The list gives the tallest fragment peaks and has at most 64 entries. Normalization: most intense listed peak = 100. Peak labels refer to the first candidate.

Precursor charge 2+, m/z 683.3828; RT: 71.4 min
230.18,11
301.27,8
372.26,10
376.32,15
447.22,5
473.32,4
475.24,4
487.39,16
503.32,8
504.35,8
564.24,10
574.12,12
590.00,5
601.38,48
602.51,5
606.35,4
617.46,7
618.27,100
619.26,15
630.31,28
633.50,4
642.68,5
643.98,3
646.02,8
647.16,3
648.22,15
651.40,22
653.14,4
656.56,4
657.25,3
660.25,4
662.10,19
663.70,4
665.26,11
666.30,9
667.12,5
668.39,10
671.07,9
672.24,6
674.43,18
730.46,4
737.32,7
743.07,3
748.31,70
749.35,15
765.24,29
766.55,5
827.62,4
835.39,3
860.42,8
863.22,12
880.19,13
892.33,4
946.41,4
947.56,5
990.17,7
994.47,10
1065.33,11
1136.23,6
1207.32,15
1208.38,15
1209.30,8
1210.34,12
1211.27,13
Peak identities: 301.27 b1 or y4^2, 372.26 b2, 376.32 y1, 447.22 y2, 475.24 a3, 503.32 b3, 601.38 y4, 602.51 y4+i, 618.27 b4, 619.26 b4+i, 674.43 prec-18^2, 737.32 a5, 748.31 y5, 749.35 y5+i, 765.24 b5, 863.22 y6, 994.47 y7, 1065.33 y8
Matches:
1) [TMT6plex]-AAMDFPGAK[TMT6plex] [0.99]
Modifications: a TMT 6/10/11-plex tag on the N-terminus and a TMT 6/10/11-plex tag on K9
Formula: C56[13C]8H102N12[15N]2O16S
Calculated mass: 1364.7528 Da
Precursor error: -1.3 ppm
Share of listed intensity explained: 50%
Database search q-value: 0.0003
Protein match: Aminomethyltransferase, mitochondrial (AMT, P48728)
Protein positions: 298-306
Neutral mass: 1364.751 Da

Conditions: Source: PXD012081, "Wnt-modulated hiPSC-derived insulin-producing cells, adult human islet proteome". This one is from Homo sapiens. The proteins had been digested by trypsin. The measurements used Orbitrap Fusion as the mass spectrometer and CID for fragmentation. Fragment masses are of low resolution, good to about 0.5 m/z.